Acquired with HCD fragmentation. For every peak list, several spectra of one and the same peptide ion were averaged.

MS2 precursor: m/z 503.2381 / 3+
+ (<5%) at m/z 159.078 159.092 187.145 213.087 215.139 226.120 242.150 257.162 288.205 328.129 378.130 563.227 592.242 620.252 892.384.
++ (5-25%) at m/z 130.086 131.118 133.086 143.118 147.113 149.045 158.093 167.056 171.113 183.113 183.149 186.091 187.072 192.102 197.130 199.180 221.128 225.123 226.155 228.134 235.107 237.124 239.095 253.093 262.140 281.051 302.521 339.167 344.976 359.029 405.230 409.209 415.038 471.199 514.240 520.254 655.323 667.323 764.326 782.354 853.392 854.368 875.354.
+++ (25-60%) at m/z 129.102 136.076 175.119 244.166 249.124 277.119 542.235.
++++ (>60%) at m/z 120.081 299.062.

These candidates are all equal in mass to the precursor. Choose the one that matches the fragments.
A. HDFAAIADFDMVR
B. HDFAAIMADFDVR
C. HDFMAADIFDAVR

Candidate A, HDFAAIADFDMVR. Matched b and y ion counts: 10 for A, 7 for B and 3 for C.

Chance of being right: 99%
Matched peaks: F immonium at 120.081; y1-NH3 at 158.093; y1 at 175.119; b2 at 253.093; y2-NH3 at 257.162; internal-DFD at 378.130; y3 at 405.230; b4 at 471.199; a5 at 514.240; y4 at 520.254; b5 at 542.235; b6 at 655.323; y5 at 667.323; y6 at 782.354; y7 at 853.392